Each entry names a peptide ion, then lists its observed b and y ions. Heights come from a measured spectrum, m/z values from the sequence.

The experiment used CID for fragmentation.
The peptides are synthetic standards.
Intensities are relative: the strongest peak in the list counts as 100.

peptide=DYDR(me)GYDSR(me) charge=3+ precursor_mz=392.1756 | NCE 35
189.135 3 y1
276.167 23 y2
277.632 3 y4 2+
279.098 11 b2
282.624 2 b4 2+
306.143 1 y5 2+
311.135 1 b5 2+
448.715 100 y7 2+
450.180 4 b7 2+
530.246 3 y8 2+
611.278 1 y5
621.263 5 b5

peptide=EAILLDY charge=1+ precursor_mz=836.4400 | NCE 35
297.108 6 y2
314.171 28 b3
410.192 8 y3
427.255 59 b4
523.276 28 y4
540.339 94 b5
636.360 12 y5
655.366 100 b6

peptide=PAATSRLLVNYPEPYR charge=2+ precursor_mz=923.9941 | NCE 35
341.182 3 b4
428.214 2 b5
435.235 59 y3
512.301 2 b10 2+
519.256 1 y8 2+
564.278 3 y4
584.315 12 b6
593.833 2 b11 2+
642.359 2 b12 2+
661.330 32 y5
697.399 4 b7
706.880 3 b13 2+
710.391 3 y11 2+
753.907 8 y12 2+
804.431 3 y13 2+
810.483 14 b8
824.394 24 y6
836.938 3 b15 2+
839.949 3 y14 2+
875.468 13 y15 2+
909.552 19 b9
938.437 25 y7
1023.595 19 b10
1037.505 26 y8
1150.589 27 y9
1186.658 32 b11
1263.673 30 y10
1283.711 3 b12
1412.753 100 b13
1672.869 12 b15

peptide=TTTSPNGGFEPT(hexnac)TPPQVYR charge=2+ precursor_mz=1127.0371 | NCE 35
759.415 19 y6
860.462 2 y7
863.389 1 b9
931.950 3 y15 2+
975.466 3 y16 2+
992.432 6 b10
1025.990 100 y17 2+
1261.642 5 y9
1390.685 1 y10